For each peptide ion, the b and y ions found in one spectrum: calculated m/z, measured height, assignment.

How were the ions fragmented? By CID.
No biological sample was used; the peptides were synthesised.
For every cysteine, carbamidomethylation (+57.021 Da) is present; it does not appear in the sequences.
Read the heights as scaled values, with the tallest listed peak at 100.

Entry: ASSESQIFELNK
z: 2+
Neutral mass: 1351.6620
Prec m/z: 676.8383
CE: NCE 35
m/e	rel. int.	assignment
246.108	1	b3
261.156	17	y2
374.240	26	y3
375.151	9	b4
382.221	1	y6++
446.250	1	y7++
462.183	5	b5
489.766	2	y8++
503.282	58	y4
554.288	7	y9++
590.242	17	b6
597.804	45	y10++
641.320	10	y11++
650.351	100	y5
703.326	34	b7
763.435	46	y6
850.394	27	b8
891.493	25	y7
978.525	48	y8
979.437	45	b9
1092.521	19	b10
1107.568	8	y9
1194.600	10	y10
1206.564	15	b11
1281.632	1	y11
$$$$

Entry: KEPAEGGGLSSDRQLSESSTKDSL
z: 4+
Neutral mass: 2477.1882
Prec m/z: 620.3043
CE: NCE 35
m/e	rel. int.	assignment
178.102	1	b3++
219.134	4	y2
231.632	1	y4++
258.145	3	b2
278.142	1	b5++
282.155	1	y5++
306.653	1	b6++
325.671	1	y6++
334.161	1	y3
335.164	1	b7++
355.198	1	b3
363.674	2	b8++
369.187	3	y7++
420.217	24	b9++
426.235	2	b4
433.709	3	y8++
450.900	1	y12+++
462.256	11	y4
463.733	17	b10++
471.564	9	b14+++
477.225	5	y9++
489.242	9	y13+++
507.249	41	b11++
509.258	20	b15+++
518.253	3	y14+++
533.767	7	y10++
538.269	21	b16+++
547.264	10	y15+++
563.304	24	y5
564.762	17	b12++
581.283	15	b17+++
597.796	13	y11++
610.294	26	b18+++
639.305	12	b19+++
641.980	6	y19+++
650.336	17	y6
669.320	4	b7
672.987	5	b20+++
675.847	1	y12++
684.994	2	y20+++
706.842	20	b14++
715.685	18	b21+++
726.342	6	b8
733.360	2	y13++
737.368	17	y7
754.028	23	b22+++
763.384	25	b15++
776.876	23	y14++
783.038	100	b23+++
784.038	24	y23+++
806.900	21	b16++
820.392	27	y15++
839.426	9	b9
866.410	39	y8
871.421	17	b17++
876.934	1	y16++
905.445	2	y17++
914.937	6	b18++
926.458	1	b10
953.442	3	y9
958.453	1	b19++
962.466	2	y19++
1008.977	1	b20++
1013.490	1	b11
1066.526	1	y10
1128.517	1	b12
$$$$

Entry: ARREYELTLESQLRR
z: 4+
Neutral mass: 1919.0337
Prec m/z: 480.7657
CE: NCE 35
m/e	rel. int.	assignment
148.773	1	y3+++
166.114	1	y2++
175.119	12	y1
192.627	4	b3++
220.470	1	y5+++
222.656	3	y3++
226.122	1	b5+++
228.146	1	b2
257.148	7	b4++
263.484	1	y6+++
269.137	1	b6+++
286.685	2	y4++
301.179	1	y7+++
306.831	1	b7+++
330.201	95	y5++
334.861	1	y8+++
338.680	3	b5++
340.514	1	b8+++
378.208	2	b9+++
384.247	3	b3
394.722	18	y6++
403.201	27	b6++
415.570	1	y10+++
421.223	1	b10+++
444.304	5	y3
450.233	4	b11+++
451.264	20	y7++
459.743	8	b7++
469.925	10	y11+++
492.920	3	b12+++
501.788	48	y8++
510.267	25	b8++
512.939	1	y12+++
513.289	1	b4
530.614	2	b13+++
558.330	56	y9++
564.972	10	y13+++
566.809	24	b9++
572.363	2	y4
582.648	21	b14+++
622.852	15	y10++
631.330	100	b10++
659.395	7	y5
674.846	7	b11++
676.353	2	b5
704.383	21	y11++
738.876	9	b12++
768.904	4	y12++
788.437	13	y6
795.418	2	b13++
805.395	2	b6
846.955	1	y13++
873.468	1	b14++
901.521	3	y7
1002.569	1	y8
1019.527	1	b8
1115.653	1	y9
$$$$

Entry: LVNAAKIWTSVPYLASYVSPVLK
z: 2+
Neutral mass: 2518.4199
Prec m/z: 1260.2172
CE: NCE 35
m/e	rel. int.	assignment
359.265	1	y3
398.240	1	b4
456.318	6	y4
469.277	5	b5
543.350	6	y5
592.345	1	b11++
597.372	4	b6
620.353	1	y11++
642.419	2	y6
710.456	22	b7
718.413	1	y13++
722.403	1	b13++
805.482	4	y7
812.453	1	y15++
814.464	1	b15++
857.980	1	b16++
892.514	6	y8
896.535	13	b8
905.493	1	y16++
939.512	1	b17++
963.551	10	y9
989.046	1	b18++
997.583	9	b9
1026.082	2	y18++
1032.562	1	b19++
1061.601	2	y19++
1076.635	4	y10
1084.615	7	b10
1097.120	4	y20++
1130.622	1	b21++
1183.683	32	b11
1187.164	2	b22++
1203.675	1	y22++
1239.698	2	y11
1280.736	1	b12
1336.751	100	y12
1435.820	17	y13
1443.799	2	b13
1522.852	24	y14
1556.884	3	b14
1623.899	30	y15
1627.921	3	b15
1714.953	2	b16
1809.979	44	y16
1878.016	1	b17
1923.063	19	y17
1977.084	3	b18
$$$$

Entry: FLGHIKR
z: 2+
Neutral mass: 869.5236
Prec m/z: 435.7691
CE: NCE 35
m/e	rel. int.	assignment
175.119	17	y1
228.124	1	b4++
261.160	11	b2
277.182	12	y4++
303.214	12	y2
305.693	66	y5++
318.181	3	b3
362.235	37	y6++
416.298	24	y3
455.240	7	b4
553.357	12	y4
568.324	14	b5
610.378	100	y5
696.419	6	b6
723.462	4	y6
$$$$

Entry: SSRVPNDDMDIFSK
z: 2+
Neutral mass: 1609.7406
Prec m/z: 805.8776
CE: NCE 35
m/e	rel. int.	assignment
234.145	4	y2
331.172	12	b3
381.213	23	y3
428.199	1	y7++
430.241	13	b4
436.199	1	b8++
494.297	33	y4
527.294	4	b5
559.233	8	b10++
591.261	9	y10++
609.324	8	y5
615.775	8	b11++
641.337	18	b6
689.309	10	b12++
718.846	6	y12++
732.825	13	b13++
740.365	29	y6
756.363	39	b7
762.362	11	y13++
855.392	26	y7
871.390	38	b8
970.419	4	y8
1002.431	5	b9
1084.462	3	y9
1117.458	100	b10
1181.514	17	y10
1230.542	50	b11
1280.583	6	y11
1377.610	33	b12
1436.684	1	y12
1464.642	13	b13
$$$$

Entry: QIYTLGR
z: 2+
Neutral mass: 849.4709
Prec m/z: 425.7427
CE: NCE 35
m/e	rel. int.	assignment
175.119	2	y1
223.640	1	y4++
232.140	100	y2
242.150	14	b2
305.171	44	y5++
345.224	62	y3
361.713	1	y6++
405.213	2	b3
446.272	62	y4
506.261	1	b4
609.336	61	y5
619.345	1	b5
676.366	1	b6
722.420	1	y6
$$$$

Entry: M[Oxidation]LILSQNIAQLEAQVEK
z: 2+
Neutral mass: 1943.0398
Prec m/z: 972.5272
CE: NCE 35
m/e	rel. int.	assignment
276.155	1	y2
374.211	43	b3
375.224	22	y3
487.295	13	b4
503.282	17	y4
508.275	3	y9++
574.320	53	y5
574.327	53	b5
621.838	6	y11++
702.385	20	b6
703.362	67	y6
729.383	12	y13++
816.428	61	b7
816.446	61	y7
842.467	24	y15++
929.512	58	b8
944.505	52	y8
1000.550	15	b9
1015.542	100	y9
1128.608	48	b10
1128.626	48	y10
1241.692	30	b11
1242.669	74	y11
1370.727	53	y12
1370.735	53	b12
1441.772	13	b13
1457.759	71	y13
1569.830	12	b14
1570.844	70	y14
1668.899	12	b15
1683.928	5	y15
1797.942	7	b16
$$$$

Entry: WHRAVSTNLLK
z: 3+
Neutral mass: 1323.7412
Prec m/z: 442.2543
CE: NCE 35
m/e	rel. int.	assignment
147.113	9	y1
187.144	1	y3++
240.627	2	b3++
244.166	1	y4++
260.197	4	y2
276.146	4	b4++
294.689	1	y5++
324.146	8	b2
325.680	19	b5++
338.205	1	y6++
369.196	3	b6++
373.281	1	y3
387.740	1	y7++
419.720	3	b7++
423.258	1	y8++
476.741	7	b8++
480.247	1	b3
487.324	2	y4
501.309	27	y9++
533.283	43	b9++
551.284	2	b4
569.838	100	y10++
589.825	23	b10++
650.352	2	b5
675.404	17	y6
737.384	1	b6
774.472	1	y7
838.432	1	b7
845.509	1	y8
952.475	1	b8
1065.559	1	b9
$$$$